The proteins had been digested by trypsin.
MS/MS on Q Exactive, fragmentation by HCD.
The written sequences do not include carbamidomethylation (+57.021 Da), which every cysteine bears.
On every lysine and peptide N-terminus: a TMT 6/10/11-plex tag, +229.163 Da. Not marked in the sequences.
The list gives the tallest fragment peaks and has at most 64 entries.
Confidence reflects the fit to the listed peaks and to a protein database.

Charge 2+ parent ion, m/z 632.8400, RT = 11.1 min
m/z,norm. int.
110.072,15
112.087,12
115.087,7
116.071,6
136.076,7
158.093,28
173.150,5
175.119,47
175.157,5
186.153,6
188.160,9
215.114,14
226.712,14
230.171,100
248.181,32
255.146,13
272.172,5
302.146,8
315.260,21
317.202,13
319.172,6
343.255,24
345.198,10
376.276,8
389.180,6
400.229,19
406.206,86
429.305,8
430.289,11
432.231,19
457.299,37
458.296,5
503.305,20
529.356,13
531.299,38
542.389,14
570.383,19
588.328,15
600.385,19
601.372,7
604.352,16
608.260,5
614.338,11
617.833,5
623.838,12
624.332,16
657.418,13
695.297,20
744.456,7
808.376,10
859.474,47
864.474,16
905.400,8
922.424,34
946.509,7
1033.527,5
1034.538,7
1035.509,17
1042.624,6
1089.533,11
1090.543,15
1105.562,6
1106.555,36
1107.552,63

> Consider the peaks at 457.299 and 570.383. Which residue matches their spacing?
The match is leucine or isoleucine (L/I): gap 113.084, residue mass 113.084.

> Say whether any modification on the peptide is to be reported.
None.

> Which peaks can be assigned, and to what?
[(175.119, "y1 +R"), (319.172, "y3 +SG"), (406.206, "y4 +S"), (608.260, "y6 +SD"), (695.297, "y7 +S"), (808.376, "y8 +I"), (922.424, "y9 +N"), (343.255, "b1 +L"), (457.299, "b2 +N"), (570.383, "b3 +I"), (657.418, "b4 +S"), (744.456, "b5 +S"), (859.474, "b6 +D"), (946.509, "b7 +S"), (1033.527, "b8 +S"), (158.093, "y1-NH3"), (215.114, "y2-NH3"), (302.146, "y3-NH3"), (389.180, "y4-NH3"), (905.400, "y9-NH3"), (315.260, "a1"), (429.305, "a2"), (542.389, "a3"), (623.838, "prec-H2O²⁺"), (624.332, "prec-NH3²⁺"), (112.087, "imm(R-NH3)"), (230.171, "intact tag"), (458.296, "b2 isotope")]

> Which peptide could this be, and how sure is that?
LNISSDSSGR
Conf.: 0.90